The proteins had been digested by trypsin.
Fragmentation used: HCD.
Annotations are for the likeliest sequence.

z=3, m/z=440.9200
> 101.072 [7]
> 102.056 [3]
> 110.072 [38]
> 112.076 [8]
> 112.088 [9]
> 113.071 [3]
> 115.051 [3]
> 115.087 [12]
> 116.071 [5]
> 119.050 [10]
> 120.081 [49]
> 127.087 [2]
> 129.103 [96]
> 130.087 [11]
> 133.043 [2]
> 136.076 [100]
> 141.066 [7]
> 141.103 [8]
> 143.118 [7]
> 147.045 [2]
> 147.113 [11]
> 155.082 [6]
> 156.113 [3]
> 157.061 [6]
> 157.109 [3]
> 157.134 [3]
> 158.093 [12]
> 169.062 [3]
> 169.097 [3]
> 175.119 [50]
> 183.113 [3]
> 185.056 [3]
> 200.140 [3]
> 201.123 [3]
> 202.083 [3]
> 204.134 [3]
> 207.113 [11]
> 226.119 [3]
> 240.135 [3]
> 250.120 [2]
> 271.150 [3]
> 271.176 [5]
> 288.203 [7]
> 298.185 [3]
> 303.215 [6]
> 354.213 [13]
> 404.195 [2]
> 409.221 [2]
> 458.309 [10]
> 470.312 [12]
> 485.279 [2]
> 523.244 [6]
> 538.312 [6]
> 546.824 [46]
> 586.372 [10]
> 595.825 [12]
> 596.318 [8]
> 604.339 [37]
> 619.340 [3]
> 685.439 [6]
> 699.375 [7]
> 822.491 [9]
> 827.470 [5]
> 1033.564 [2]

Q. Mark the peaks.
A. {"175.12": "y1 +R", "288.20": "y2 +L", "458.31": "y4 +GI", "586.37": "y5 +Q", "685.44": "y6 +V", "822.49": "y7 +H", "546.82": "y10^2 +GGR", "604.34": "y11^2 +N[Deamidated]", "1033.56": "b10", "157.11": "y1-H2O", "158.09": "y1-NH3", "271.18": "y2-NH3", "538.31": "y10-NH3^2", "595.83": "y11-NH3^2", "201.12": "a2", "271.15": "int. GGR", "101.07": "imm(Q)", "110.07": "imm(H)", "112.09": "imm(R-NH3)"}

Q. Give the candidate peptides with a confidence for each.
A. LN[Deamidated]GGRHVQGILR
Conf.: 99%

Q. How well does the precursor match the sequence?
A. That is an error of -3.1 ppm, since the calculated m/z is 440.9213.